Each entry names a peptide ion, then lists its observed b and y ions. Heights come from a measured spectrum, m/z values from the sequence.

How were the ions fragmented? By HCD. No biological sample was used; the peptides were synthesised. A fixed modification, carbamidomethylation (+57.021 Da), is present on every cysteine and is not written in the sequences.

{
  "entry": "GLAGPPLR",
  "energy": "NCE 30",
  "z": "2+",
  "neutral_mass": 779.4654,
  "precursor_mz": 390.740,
  "mz": [171.113, 175.119, 241.658, 242.150, 270.169, 288.203, 299.171, 305.687, 385.256, 482.309, 539.330, 610.367],
  "intensity": [35, 9, 31, 6, 3, 1, 2, 1, 17, 35, 56, 100],
  "assignment": ["b2+", "y1+", "y4++", "b3+", "y5++", "y2+", "b4+", "y6++", "y3+", "y4+", "y5+", "y6+"]
}

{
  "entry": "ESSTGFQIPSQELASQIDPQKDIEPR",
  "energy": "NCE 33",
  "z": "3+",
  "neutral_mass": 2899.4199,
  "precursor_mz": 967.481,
  "mz": [175.119, 217.082, 272.172, 401.214, 491.769, 514.298, 549.283, 629.325, 713.370, 748.889, 757.420, 805.431, 850.394, 869.952, 885.479, 933.981, 977.497, 982.532, 1026.024, 1097.559, 1146.595, 1210.643, 1338.701, 1425.733, 1496.770, 1609.854],
  "intensity": [7, 3, 61, 8, 12, 25, 2, 14, 11, 6, 8, 9, 4, 6, 3, 4, 4, 100, 77, 19, 2, 9, 7, 17, 12, 7],
  "assignment": ["y1+", "b2+", "y2+", "y3+", "y8++", "y4+", "y9++", "y5+", "y12++", "y13++", "y6+", "y14++", "b8+", "y15++", "y7+", "y16++", "y17++", "y8+", "y18++", "y9+", "y20++", "y10+", "y11+", "y12+", "y13+", "y14+"]
}

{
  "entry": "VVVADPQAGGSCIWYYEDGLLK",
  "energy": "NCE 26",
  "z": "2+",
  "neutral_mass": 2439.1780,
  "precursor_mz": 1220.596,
  "mz": [147.113, 199.144, 260.197, 298.213, 369.250, 430.302, 484.277, 545.329, 674.372, 709.388, 780.425, 837.435, 837.446, 894.468, 978.962, 981.500, 1000.499, 1036.475, 1071.994, 1121.528, 1186.578, 1254.615, 1299.662, 1459.693, 1546.725, 1603.746, 1603.757, 1660.768, 1731.805, 1956.916],
  "intensity": [3, 34, 7, 26, 10, 12, 33, 8, 14, 7, 19, 27, 27, 4, 100, 3, 22, 14, 4, 7, 22, 4, 7, 8, 8, 15, 15, 36, 19, 26],
  "assignment": ["y1+", "b2+", "y2+", "b3+", "b4+", "y4+", "b5+", "y5+", "y6+", "b7+", "b8+", "y7+", "b9+", "b10+", "y17++", "b11+", "y8+", "y18++", "y19++", "y20++", "y9+", "b13+", "y10+", "y11+", "y12+", "y13+", "b15+", "y14+", "y15+", "y17+"]
}

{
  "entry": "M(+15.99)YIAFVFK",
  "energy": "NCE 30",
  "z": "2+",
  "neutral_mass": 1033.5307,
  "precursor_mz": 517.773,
  "mz": [147.113, 294.181, 311.106, 362.723, 393.250, 424.190, 540.318, 611.355, 642.296, 724.439, 741.364, 887.503],
  "intensity": [30, 64, 33, 1, 23, 34, 26, 100, 5, 92, 3, 25],
  "assignment": ["y1+", "y2+", "b2+", "y6++", "y3+", "b3+", "y4+", "y5+", "b5+", "y6+", "b6+", "y7+"]
}

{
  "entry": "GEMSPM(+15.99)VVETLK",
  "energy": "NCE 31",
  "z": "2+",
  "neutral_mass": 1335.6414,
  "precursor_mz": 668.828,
  "mz": [147.113, 187.071, 260.197, 318.112, 361.245, 405.144, 466.760, 490.287, 510.276, 575.796, 589.356, 688.424, 835.459, 932.512, 1019.544, 1150.585],
  "intensity": [11, 34, 4, 12, 9, 10, 100, 9, 18, 1, 14, 13, 9, 62, 29, 10],
  "assignment": ["y1+", "b2+", "y2+", "b3+", "y3+", "b4+", "y8++", "y4+", "y9++", "y10++", "y5+", "y6+", "y7+", "y8+", "y9+", "y10+"]
}

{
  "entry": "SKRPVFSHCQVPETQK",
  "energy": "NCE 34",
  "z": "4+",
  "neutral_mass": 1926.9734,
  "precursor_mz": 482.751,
  "mz": [147.113, 239.147, 275.171, 301.661, 313.843, 367.187, 372.235, 376.219, 409.873, 470.262, 505.262, 550.277, 602.314, 614.306, 663.840, 701.383, 715.425, 776.888, 802.457, 939.516],
  "intensity": [29, 2, 8, 22, 3, 5, 6, 25, 19, 33, 21, 50, 100, 64, 22, 8, 3, 4, 4, 6],
  "assignment": ["y1+", "b6+++", "y2+", "y5++", "b8+++", "b9+++", "b3+", "y3+", "b10+++", "b8++", "y4+", "b9++", "y5+", "b10++", "b11++", "y6+", "b6+", "b13++", "b7+", "b8+"]
}

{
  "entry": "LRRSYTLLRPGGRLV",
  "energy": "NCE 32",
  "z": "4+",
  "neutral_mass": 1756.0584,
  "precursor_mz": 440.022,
  "mz": [118.086, 213.650, 231.170, 257.166, 299.687, 338.698, 377.738, 387.240, 389.222, 434.280, 444.293, 445.764, 457.605, 490.822, 496.632, 501.314, 502.306, 509.639, 541.346, 580.357, 598.367, 622.877, 666.393],
  "intensity": [7, 13, 3, 7, 26, 3, 4, 100, 14, 41, 5, 44, 5, 54, 11, 20, 24, 2, 64, 3, 63, 12, 9],
  "assignment": ["y1+", "b3++", "y2+", "b4++", "y6++", "b5++", "y7++", "b9+++", "b6++", "y8++", "y4+", "b7++", "b12+++", "y9++", "y13+++", "y5+", "b8++", "b13+++", "y10++", "b9++", "y6+", "y11++", "y12++"]
}

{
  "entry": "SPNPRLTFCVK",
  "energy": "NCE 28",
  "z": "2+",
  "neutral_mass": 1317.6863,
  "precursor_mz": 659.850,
  "mz": [147.113, 185.092, 246.181, 299.135, 406.212, 510.787, 537.263, 552.289, 553.280, 567.808, 586.798, 616.334, 766.421, 913.489, 1020.566, 1073.520, 1134.609, 1172.588],
  "intensity": [82, 25, 56, 7, 35, 36, 71, 8, 18, 28, 20, 40, 26, 38, 36, 77, 20, 100],
  "assignment": ["y1+", "b2+", "y2+", "b3+", "y3+", "y8++", "b9++", "b5+", "y4+", "y9++", "b10++", "y10++", "b7+", "b8+", "y8+", "b9+", "y9+", "b10+"]
}